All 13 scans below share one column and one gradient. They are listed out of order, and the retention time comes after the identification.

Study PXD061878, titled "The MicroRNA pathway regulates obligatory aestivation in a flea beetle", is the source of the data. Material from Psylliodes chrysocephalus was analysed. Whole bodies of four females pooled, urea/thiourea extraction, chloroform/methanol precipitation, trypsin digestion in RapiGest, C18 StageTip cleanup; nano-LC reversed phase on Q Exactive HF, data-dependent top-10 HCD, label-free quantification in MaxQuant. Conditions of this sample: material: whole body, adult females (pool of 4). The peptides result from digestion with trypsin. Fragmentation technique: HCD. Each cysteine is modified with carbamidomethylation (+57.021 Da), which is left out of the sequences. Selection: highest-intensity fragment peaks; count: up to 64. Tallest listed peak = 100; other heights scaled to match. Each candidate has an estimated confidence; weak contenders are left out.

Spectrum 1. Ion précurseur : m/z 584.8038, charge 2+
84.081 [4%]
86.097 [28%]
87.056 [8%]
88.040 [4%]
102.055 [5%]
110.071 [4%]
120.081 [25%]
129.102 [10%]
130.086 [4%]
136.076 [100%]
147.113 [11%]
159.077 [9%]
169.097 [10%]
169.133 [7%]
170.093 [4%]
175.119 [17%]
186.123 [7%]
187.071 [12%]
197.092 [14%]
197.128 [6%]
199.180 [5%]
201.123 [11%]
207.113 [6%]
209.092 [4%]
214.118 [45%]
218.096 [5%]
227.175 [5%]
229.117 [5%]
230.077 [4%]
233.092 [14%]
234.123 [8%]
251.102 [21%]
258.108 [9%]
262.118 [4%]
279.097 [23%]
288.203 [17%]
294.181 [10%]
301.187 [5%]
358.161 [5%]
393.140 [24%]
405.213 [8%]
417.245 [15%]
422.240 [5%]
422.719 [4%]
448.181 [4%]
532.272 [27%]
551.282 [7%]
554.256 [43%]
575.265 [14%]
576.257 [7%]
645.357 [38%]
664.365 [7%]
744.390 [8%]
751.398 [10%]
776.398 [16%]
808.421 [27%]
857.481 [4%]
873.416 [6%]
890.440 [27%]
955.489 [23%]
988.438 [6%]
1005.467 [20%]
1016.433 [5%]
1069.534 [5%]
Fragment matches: 84.08: imm K-NH3, 86.10: imm L/I, 87.06: imm N, 102.06: imm E, 120.08: imm F, 129.10: y1-H2O, 130.09: y1-NH3, 147.11: y1, 186.12: a2, 197.09: b2-NH3, 214.12: b2, 294.18: y2, 405.21: y3-NH3, 422.24: y3, 551.28: y4, 664.37: y5, 751.40: y6, 808.42: y7, 955.49: y8, 1005.47: b9-NH3, 1069.53: y9
Candidates, best first:
- VNFGSLEQFK, 0.99
Retention time: 44.4 min

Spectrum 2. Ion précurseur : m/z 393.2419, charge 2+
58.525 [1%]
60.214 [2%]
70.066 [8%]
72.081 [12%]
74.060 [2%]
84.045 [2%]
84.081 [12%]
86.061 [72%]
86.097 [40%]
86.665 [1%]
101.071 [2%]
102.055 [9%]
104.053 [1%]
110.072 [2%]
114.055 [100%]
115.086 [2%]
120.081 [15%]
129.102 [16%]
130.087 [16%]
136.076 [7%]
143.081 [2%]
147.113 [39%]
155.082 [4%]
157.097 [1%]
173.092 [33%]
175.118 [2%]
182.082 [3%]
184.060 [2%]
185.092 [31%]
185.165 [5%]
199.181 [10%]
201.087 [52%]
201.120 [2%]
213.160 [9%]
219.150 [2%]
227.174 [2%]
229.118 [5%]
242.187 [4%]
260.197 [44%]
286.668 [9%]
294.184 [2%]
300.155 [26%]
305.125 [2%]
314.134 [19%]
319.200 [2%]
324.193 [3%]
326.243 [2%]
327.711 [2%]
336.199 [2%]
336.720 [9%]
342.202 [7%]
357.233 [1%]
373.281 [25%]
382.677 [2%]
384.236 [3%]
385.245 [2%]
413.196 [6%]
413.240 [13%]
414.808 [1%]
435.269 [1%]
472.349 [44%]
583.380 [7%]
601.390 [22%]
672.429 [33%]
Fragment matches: 72.08: imm V, 84.05: imm E-H2O, 84.08: imm K-NH3, 86.06: a1, 86.10: imm L/I, 102.06: imm E, 114.06: b1, 129.10: y1-H2O, 130.09: y1-NH3, 147.11: y1, 157.10: a2, 173.09: internal AE-CO, 185.09: b2, 185.17: internal VL-CO, 199.18: internal LL-CO, 201.09: internal AE, 213.16: internal VL, 227.17: internal LL, 229.12: internal EV, 242.19: y2-H2O, 260.20: y2, 300.16: internal AEV, 314.13: b3, 324.19: internal EVL-H2O, 326.24: internal VLL, 327.71: y6-H2O^2+, 336.72: y6^2+, 342.20: internal EVL, 373.28: y3, 384.24: prec-H2O^2+, 413.24: internal AEVL, 472.35: y4, 583.38: y5-H2O, 601.39: y5, 672.43: y6
Candidates, best first:
- (+42.01)-AAEVLLK, 0.99
Retention time: 54.1 min

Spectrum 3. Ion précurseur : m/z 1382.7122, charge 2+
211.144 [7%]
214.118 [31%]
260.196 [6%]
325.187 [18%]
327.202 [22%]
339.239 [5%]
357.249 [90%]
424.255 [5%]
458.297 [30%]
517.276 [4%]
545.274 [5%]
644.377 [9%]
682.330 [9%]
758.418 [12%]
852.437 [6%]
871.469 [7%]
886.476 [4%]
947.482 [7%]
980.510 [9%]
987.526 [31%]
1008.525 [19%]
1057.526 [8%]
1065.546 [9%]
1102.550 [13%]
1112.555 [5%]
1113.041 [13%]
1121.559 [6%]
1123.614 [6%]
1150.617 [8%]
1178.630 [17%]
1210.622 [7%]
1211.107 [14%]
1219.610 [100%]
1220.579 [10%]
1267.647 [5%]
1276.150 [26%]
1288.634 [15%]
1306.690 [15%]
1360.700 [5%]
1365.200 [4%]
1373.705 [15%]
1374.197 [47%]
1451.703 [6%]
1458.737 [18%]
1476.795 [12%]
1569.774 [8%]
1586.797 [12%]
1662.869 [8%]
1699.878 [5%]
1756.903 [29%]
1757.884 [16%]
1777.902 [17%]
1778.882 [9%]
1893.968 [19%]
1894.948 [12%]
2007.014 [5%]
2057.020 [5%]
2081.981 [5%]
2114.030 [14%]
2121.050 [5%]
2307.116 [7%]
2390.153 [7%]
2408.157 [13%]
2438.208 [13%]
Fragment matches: 211.14: internal LP, 214.12: b2, 260.20: y2, 325.19: internal PVQ, 327.20: b3, 339.24: y3-H2O, 357.25: y3, 424.26: b4, 458.30: y4, 545.27: internal PVQGY, 644.38: y5, 682.33: internal PVQGYH, 758.42: y6, 871.47: b8, 886.48: y7, 947.48: y16^2+, 987.53: y8, 1008.53: b9, 1057.53: y18^2+, 1065.55: b10, 1102.55: y9, 1112.56: y19-H2O^2+, 1113.04: y19-NH3^2+, 1121.56: y19^2+, 1178.63: b11, 1211.11: y21-NH3^2+, 1219.61: y21^2+, 1267.65: y22-NH3^2+, 1276.15: y22^2+, 1288.63: y10, 1306.69: b12, 1373.71: prec-H2O^2+, 1374.20: prec-NH3^2+, 1458.74: y12, 1476.80: b14, 1569.77: y13-NH3, 1586.80: y13, 1662.87: b15, 1699.88: y14, 1756.90: y15, 1777.90: b16, 1893.97: y16, 2007.01: b18, 2057.02: y17, 2114.03: y18, 2121.05: b19, 2307.12: b20, 2390.15: b21-H2O, 2408.16: b21, 2438.21: y21
Candidates, best first:
- NVLPVQGYHGIQGLWDTQNWTPLK, 0.99
Retention time: 72.3 min

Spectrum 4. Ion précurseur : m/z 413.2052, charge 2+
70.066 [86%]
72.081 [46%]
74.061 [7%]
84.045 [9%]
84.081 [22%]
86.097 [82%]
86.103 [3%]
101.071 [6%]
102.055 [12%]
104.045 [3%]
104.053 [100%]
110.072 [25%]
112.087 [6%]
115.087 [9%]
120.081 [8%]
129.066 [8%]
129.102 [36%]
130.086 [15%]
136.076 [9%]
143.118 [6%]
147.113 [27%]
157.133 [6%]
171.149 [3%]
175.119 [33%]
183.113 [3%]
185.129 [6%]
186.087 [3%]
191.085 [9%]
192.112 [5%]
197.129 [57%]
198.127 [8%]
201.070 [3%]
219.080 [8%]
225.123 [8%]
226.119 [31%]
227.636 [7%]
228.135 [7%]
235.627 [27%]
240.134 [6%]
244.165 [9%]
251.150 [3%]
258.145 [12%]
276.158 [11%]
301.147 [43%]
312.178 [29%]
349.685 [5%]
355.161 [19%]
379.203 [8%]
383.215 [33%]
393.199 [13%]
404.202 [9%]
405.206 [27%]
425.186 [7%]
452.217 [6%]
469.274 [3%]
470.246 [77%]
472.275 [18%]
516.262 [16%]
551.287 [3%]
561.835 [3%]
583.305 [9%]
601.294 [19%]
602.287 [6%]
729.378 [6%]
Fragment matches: 84.05: a1, 86.10: imm L/I, 101.07: imm Q, 104.05: imm M, 110.07: imm H, 112.09: imm R-NH3, 175.12: y1, 191.09: internal MS-CO, 197.13: a2, 201.07: internal MS-H2O, 219.08: internal MS, 225.12: b2, 235.63: y4^2+, 301.15: y5^2+, 312.18: y2, 383.22: y3, 404.20: prec-H2O^2+, 425.19: b4-H2O, 470.25: y4
Candidates, best first:
- (-17.03)-QIMSAHR, 0.99
Retention time: 18.8 min

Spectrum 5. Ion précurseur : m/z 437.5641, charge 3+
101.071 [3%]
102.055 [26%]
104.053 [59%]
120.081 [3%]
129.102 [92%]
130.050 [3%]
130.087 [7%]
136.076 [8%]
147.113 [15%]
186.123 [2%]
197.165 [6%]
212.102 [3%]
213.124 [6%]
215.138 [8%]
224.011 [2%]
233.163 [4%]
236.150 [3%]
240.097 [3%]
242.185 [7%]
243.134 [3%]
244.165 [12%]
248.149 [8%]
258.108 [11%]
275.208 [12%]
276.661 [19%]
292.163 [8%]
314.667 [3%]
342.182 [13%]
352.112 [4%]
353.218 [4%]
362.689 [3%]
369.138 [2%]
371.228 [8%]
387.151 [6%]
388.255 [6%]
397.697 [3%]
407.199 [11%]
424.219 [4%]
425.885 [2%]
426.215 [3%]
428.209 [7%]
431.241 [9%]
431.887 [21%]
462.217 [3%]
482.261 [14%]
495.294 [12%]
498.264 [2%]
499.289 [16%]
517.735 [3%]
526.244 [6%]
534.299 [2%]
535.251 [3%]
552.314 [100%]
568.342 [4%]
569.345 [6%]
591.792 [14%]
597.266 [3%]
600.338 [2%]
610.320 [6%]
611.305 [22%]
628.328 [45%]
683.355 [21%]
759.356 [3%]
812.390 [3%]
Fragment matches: 101.07: imm Q, 102.06: imm E, 104.05: imm M, 129.10: y1-H2O, 130.09: y1-NH3, 136.08: imm Y, 147.11: y1, 215.14: internal LE-CO, 240.10: internal EQ-H2O, 242.19: b2, 243.13: internal LE, 248.15: y4^2+, 258.11: internal EQ, 275.21: y2, 276.66: y5^2+, 292.16: internal YK, 314.67: b5^2+, 342.18: y6^2+, 353.22: b3-H2O, 369.14: internal EQE-H2O, 371.23: b3, 387.15: internal EQE, 397.70: y7-H2O^2+, 428.21: b8-H2O^2+, 431.89: prec-NH3^3+, 462.22: y8-NH3^2+, 482.26: b4-NH3, 495.29: y4, 499.29: b4, 526.24: y9-H2O^2+, 535.25: y9^2+, 552.31: y5, 591.79: y10^2+, 600.34: a5, 610.32: b5-H2O, 611.31: b5-NH3, 628.33: b5, 683.36: y6, 812.39: y7
Candidates, best first:
- KLEQEMGGYKK, 0.99
Retention time: 15.2 min

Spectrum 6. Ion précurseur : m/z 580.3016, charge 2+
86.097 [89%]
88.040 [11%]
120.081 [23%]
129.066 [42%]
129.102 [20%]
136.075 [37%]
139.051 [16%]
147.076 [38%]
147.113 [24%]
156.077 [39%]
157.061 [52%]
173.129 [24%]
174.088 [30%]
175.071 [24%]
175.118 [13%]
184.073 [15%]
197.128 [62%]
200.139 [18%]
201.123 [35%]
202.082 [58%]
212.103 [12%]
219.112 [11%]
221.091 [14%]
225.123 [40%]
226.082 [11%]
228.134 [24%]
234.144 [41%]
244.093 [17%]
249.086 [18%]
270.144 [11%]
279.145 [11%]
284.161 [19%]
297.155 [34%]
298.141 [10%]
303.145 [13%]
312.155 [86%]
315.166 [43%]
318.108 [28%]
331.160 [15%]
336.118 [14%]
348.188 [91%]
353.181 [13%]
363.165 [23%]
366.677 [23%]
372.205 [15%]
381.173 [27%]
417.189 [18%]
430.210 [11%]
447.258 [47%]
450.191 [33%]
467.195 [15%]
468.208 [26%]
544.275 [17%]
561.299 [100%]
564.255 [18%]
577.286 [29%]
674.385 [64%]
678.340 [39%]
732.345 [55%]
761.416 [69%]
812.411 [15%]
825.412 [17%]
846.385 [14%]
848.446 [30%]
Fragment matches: 86.10: imm L/I, 129.10: y1-H2O, 147.08: internal SS-CO, 147.11: y1, 157.06: internal SS-H2O, 173.13: internal LS-CO, 174.09: internal NS-CO, 175.07: internal SS, 184.07: internal NS-H2O, 197.13: a2, 200.14: internal LN-CO, 201.12: internal LS, 202.08: internal NS, 225.12: b2, 228.13: internal LN, 234.14: y2, 284.16: a3, 297.16: internal SLN-H2O, 312.16: b3, 315.17: internal SLN, 331.16: y3-NH3, 348.19: y3, 372.21: y7-H2O^2+, 381.17: b4-H2O, 447.26: y4, 468.21: b5-H2O, 544.28: y5-NH3, 561.30: y5, 674.39: y6, 761.42: y7, 812.41: b8, 848.45: y8
Candidates, best first:
- (-17.03)-QLSSSLNVNSK, 0.99
Retention time: 39.3 min

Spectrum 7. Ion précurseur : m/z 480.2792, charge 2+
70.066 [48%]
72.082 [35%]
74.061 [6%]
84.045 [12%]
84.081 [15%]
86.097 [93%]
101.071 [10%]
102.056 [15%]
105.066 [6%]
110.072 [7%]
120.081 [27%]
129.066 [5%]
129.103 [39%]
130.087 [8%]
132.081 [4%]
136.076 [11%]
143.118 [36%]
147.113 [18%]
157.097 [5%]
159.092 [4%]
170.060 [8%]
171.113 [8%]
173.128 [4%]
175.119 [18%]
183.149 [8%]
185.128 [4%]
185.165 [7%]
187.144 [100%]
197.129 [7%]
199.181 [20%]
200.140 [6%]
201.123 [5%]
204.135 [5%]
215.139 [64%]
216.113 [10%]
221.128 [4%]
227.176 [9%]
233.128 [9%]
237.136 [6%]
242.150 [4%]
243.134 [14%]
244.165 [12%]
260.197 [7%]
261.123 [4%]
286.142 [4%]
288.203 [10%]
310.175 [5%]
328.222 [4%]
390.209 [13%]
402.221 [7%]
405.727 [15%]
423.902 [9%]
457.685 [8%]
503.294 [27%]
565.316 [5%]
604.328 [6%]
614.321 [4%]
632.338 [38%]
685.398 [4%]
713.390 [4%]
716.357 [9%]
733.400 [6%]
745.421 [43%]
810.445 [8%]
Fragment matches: 74.06: a1, 84.05: imm E-H2O, 86.10: imm L/I, 101.07: imm Q, 102.06: imm E, 173.13: internal LS-CO, 175.12: y1, 187.14: a2, 197.13: b2-H2O, 199.18: internal LI-CO, 201.12: internal LS, 215.14: b2, 227.18: internal LI, 243.13: internal IE, 328.22: b3, 390.21: y3, 503.29: y4, 614.32: y5-H2O, 632.34: y5, 745.42: y6
Candidates, best first:
- TLIELSQR, 0.99
Retention time: 30.0 min

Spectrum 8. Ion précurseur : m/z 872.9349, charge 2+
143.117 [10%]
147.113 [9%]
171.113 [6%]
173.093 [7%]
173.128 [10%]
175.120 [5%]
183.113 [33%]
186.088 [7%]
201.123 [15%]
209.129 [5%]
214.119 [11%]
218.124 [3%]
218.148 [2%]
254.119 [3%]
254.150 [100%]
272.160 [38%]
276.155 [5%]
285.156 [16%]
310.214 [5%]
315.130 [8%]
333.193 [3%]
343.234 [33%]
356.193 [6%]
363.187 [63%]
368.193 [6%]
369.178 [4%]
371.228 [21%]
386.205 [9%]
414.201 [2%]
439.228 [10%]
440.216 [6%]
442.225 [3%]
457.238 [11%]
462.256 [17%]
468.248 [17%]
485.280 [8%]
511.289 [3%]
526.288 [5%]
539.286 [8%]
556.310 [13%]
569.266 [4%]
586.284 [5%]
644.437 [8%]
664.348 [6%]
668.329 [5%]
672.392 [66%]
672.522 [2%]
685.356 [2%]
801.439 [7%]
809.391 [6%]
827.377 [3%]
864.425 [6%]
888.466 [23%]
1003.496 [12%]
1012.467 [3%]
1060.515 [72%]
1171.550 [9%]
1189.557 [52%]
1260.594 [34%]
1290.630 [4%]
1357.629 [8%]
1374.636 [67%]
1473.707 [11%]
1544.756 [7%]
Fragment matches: 143.12: internal AV-CO, 147.11: y1, 171.11: internal AV, 173.09: internal TA, 173.13: a2, 183.11: b2-H2O, 186.09: internal NA, 201.12: b2, 214.12: internal VN, 254.15: b3-H2O, 272.16: b3, 276.16: y2, 285.16: internal AVN, 310.21: internal PLV, 315.13: internal NAE, 343.23: a4, 356.19: internal AVNA, 363.19: y3, 371.23: b4, 386.21: internal TAVN, 414.20: internal VNAE, 462.26: y4, 468.25: b5-NH3, 526.29: internal PLVSE, 539.29: b6-NH3, 556.31: b6, 668.33: b7-NH3, 672.39: y6, 685.36: b7, 801.44: y7, 864.43: prec-NH3^2+, 888.47: y8, 1003.50: y9, 1060.52: y10, 1171.55: y11-H2O, 1189.56: y11, 1260.59: y12, 1374.64: y13, 1473.71: y14, 1544.76: y15
Candidates, best first:
- VTAVNAEGDSEPLVSEK, 0.99
Retention time: 29.0 min

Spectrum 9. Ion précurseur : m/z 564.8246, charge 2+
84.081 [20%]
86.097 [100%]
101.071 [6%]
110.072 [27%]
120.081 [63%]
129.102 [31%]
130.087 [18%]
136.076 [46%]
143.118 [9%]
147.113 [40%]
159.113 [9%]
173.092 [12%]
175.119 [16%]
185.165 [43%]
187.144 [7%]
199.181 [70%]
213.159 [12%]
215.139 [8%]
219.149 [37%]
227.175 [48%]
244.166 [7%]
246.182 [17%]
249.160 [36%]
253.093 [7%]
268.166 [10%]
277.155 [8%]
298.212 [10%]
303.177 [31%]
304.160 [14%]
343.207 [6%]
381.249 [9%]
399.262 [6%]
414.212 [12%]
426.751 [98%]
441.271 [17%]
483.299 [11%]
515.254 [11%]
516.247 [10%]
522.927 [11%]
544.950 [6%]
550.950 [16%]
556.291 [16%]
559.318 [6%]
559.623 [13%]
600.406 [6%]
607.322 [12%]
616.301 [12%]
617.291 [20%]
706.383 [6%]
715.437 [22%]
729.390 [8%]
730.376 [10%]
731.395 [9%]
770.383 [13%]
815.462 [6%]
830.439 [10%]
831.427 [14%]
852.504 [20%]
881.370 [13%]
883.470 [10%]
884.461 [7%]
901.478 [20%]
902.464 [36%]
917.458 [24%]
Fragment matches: 84.08: imm K-NH3, 86.10: imm L/I, 110.07: imm H, 129.10: y1-H2O, 130.09: y1-NH3, 136.08: imm Y, 147.11: y1, 246.18: y2, 249.16: a2, 277.16: b2, 399.26: y4-NH3, 414.21: b3, 426.75: y8^2+, 483.30: y9^2+, 600.41: y6, 715.44: y7, 770.38: b7, 852.50: y8, 883.47: b8
Candidates, best first:
- YLHDALGIVK, 0.99
Retention time: 30.4 min

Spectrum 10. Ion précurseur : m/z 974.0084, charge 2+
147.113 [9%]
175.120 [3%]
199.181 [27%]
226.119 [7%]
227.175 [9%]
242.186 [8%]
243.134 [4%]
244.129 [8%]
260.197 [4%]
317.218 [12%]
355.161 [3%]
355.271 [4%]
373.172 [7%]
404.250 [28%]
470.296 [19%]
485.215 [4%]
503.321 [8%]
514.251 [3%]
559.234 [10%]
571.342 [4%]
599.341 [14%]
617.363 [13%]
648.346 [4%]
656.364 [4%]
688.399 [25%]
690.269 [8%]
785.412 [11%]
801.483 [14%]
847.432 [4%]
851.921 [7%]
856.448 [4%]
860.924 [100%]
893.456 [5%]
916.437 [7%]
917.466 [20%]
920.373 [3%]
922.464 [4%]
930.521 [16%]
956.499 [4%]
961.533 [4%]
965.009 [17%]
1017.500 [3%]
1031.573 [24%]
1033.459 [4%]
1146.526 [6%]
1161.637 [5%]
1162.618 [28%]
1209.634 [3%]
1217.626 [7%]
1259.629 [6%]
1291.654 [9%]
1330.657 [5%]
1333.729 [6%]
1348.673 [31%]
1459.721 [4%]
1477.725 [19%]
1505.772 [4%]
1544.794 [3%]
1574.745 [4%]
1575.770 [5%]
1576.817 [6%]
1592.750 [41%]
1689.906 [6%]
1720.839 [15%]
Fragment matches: 147.11: y1, 199.18: a2, 227.18: b2, 242.19: y2-H2O, 243.13: internal EI, 244.13: internal KD, 260.20: y2, 317.22: y3, 355.16: internal KDE-H2O, 355.27: b3, 373.17: internal KDE, 404.25: y4, 470.30: b4, 503.32: y5, 571.34: a5, 599.34: b5, 617.36: y6, 656.36: b6, 688.40: y7, 785.41: b7, 801.48: y8, 851.92: y16-H2O^2+, 860.92: y16^2+, 916.44: b8, 917.47: y17^2+, 930.52: y9, 965.01: prec-H2O^2+, 1017.50: b9, 1031.57: y10, 1146.53: b10, 1162.62: y11, 1259.63: b11, 1291.65: y12, 1330.66: b12, 1348.67: y13, 1459.72: y14-H2O, 1477.73: y14, 1574.75: y15-H2O, 1592.75: y15, 1720.84: y16
Candidates, best first:
- IIKDEGEMTEIANVSGLK, 0.99
Retention time: 43.6 min

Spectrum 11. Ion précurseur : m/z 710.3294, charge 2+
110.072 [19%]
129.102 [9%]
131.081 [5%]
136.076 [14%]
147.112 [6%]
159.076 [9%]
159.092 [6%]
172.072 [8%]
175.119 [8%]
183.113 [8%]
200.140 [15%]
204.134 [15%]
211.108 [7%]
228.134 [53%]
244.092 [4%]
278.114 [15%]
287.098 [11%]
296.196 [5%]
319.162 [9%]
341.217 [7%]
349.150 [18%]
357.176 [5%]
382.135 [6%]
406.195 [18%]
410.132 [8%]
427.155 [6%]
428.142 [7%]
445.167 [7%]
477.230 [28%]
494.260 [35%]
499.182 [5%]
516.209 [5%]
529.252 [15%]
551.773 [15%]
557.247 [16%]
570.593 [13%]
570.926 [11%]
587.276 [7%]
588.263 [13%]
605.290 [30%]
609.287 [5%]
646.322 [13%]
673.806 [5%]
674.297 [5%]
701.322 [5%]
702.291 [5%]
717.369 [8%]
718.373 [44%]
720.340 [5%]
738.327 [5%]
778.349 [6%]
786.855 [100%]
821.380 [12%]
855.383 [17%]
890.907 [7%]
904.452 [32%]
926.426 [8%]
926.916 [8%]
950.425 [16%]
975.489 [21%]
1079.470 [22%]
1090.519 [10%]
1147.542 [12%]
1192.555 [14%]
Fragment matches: 129.10: y1-H2O, 131.08: a2, 147.11: y1, 159.08: b2, 159.09: imm W, 204.13: y2, 244.09: internal GDA, 287.10: internal NGD, 319.16: y3, 406.20: y4, 427.16: b5-H2O, 428.14: b5-NH3, 445.17: b5, 477.23: y5, 499.18: b6-NH3, 516.21: b6, 587.28: y6-H2O, 588.26: y6-NH3, 605.29: y6, 701.32: prec-H2O^2+, 702.29: b7, 718.37: y7, 904.45: y8, 975.49: y9, 1090.52: y10, 1147.54: y11
Candidates, best first:
- ASNGDAWIQASDGK, 0.99
Retention time: 25.5 min

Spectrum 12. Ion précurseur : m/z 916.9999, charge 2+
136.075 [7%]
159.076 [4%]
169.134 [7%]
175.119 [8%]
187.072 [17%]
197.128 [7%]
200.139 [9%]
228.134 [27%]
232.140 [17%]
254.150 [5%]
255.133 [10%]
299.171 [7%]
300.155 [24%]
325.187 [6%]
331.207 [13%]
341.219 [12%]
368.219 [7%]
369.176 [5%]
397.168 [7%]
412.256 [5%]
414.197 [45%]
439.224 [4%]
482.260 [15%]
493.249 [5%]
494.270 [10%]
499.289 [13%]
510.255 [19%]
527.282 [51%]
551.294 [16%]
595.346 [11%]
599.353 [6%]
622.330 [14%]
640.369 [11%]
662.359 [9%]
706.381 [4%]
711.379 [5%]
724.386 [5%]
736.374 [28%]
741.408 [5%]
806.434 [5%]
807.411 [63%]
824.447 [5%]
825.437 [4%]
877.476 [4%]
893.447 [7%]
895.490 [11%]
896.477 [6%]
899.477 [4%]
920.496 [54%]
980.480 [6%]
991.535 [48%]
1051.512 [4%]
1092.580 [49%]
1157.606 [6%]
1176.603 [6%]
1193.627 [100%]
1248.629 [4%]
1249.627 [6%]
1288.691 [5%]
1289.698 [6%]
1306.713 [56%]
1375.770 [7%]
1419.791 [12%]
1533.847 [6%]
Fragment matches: 136.08: imm Y, 159.08: a2, 175.12: y1, 187.07: b2, 200.14: internal LN-CO, 228.13: internal LN, 232.14: y2, 299.17: internal ALN, 300.16: b3, 331.21: y3, 341.22: internal LNL, 397.17: b4-NH3, 412.26: internal ALNL, 414.20: b4, 494.27: y4, 499.29: a5, 510.26: b5-NH3, 527.28: b5, 551.29: y5, 622.33: y6, 640.37: b6, 724.39: b7-NH3, 736.37: y7, 741.41: b7, 807.41: y8, 824.45: b8-H2O, 825.44: b8-NH3, 895.49: b9-H2O, 896.48: b9-NH3, 920.50: y9, 991.54: y10, 1092.58: y11, 1176.60: y12-NH3, 1193.63: y12, 1288.69: y13-H2O, 1289.70: y13-H2O isotope, 1306.71: y13, 1419.79: y14, 1533.85: y15
Candidates, best first:
- DALNLLTTAIANAGYVGR, 0.99
Retention time: 84.9 min

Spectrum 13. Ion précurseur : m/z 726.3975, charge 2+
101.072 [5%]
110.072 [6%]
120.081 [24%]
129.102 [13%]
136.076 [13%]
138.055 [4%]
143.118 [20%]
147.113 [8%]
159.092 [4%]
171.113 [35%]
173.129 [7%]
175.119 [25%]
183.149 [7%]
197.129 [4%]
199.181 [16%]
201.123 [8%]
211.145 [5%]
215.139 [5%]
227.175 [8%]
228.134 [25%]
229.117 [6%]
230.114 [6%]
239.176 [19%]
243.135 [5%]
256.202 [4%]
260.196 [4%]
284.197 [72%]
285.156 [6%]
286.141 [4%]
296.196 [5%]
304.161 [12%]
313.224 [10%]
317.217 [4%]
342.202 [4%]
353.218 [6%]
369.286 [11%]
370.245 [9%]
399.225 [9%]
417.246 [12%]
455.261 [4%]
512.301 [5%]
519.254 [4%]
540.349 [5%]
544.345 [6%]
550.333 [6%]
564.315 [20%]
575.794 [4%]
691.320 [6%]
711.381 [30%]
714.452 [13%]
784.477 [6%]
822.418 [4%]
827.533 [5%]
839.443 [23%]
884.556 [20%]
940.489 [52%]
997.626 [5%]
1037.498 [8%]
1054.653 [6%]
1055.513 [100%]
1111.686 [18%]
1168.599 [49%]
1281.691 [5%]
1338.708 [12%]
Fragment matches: 101.07: imm Q, 120.08: imm F, 143.12: a2, 171.11: b2, 175.12: y1, 199.18: internal LL-CO, 201.12: internal LD-CO, 215.14: internal LE-CO, 227.18: internal LL, 229.12: internal LD, 230.11: internal TQ, 243.14: internal LE, 256.20: a3, 284.20: b3, 304.16: y2, 342.20: internal LLD, 399.23: internal GLLD, 417.25: y3, 512.30: b5, 519.25: y8-H2O^2+, 564.32: y4, 575.79: y9-H2O^2+, 711.38: y5, 822.42: y6-NH3, 839.44: y6, 940.49: y7, 1037.50: y8-H2O, 1055.51: y8, 1168.60: y9, 1281.69: y10, 1338.71: y11
Candidates, best first:
- LGLLDTQFFLER, 0.99
Retention time: 77.6 min